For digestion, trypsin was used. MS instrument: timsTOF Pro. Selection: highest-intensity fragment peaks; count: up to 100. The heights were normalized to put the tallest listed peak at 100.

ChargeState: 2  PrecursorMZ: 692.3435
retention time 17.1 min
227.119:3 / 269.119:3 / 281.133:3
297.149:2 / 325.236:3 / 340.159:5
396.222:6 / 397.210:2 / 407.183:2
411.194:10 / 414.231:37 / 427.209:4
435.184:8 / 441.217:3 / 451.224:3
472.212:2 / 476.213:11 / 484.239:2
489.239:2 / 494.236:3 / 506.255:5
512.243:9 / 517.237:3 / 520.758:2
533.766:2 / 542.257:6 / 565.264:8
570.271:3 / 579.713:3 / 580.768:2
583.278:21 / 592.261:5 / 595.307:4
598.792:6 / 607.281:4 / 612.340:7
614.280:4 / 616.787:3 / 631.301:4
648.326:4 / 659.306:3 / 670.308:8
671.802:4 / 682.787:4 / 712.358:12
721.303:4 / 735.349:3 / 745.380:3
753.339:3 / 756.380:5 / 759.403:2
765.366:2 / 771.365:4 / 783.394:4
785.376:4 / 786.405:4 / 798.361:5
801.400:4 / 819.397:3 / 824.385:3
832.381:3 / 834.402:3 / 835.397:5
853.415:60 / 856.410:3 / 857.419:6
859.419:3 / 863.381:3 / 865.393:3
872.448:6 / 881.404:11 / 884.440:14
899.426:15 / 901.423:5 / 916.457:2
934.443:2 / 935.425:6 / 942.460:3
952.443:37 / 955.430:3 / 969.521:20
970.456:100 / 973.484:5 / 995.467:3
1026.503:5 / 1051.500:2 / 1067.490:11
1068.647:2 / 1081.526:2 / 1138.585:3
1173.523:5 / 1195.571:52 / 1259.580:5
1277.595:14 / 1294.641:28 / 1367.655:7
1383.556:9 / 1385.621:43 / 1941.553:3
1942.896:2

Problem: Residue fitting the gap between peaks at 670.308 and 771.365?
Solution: The residue mass of threonine (T) is 101.048, which matches the gap of 101.057.

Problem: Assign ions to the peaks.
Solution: 414.231 = y4+, 801.400 = y8+, 872.448 = y9+, 973.484 = y10+, 269.119 = b4+, 340.159 = b5+, 411.194 = b6+, 512.243 = b7+, 583.278 = b8+, 670.308 = b9+, 771.365 = b10+, 899.426 = b11+, 970.456 = b12+, 1067.490 = b13+, 1195.571 = b14+, 1294.641 = b15+, 396.222 = y4-H2O+, 397.210 = y4-NH3+, 783.394 = y8-H2O+, 1026.503 = y11-H2O+, 494.236 = b7-H2O+, 565.264 = b8-H2O+, 753.339 = b10-H2O+, 881.404 = b11-H2O+, 952.443 = b12-H2O+, 1277.595 = b15-NH3+, 942.460 = a12+

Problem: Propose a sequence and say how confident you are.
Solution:
  GGPGAATASTQAPQVA, 99%

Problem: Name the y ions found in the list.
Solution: y4, y8, y9 and y10.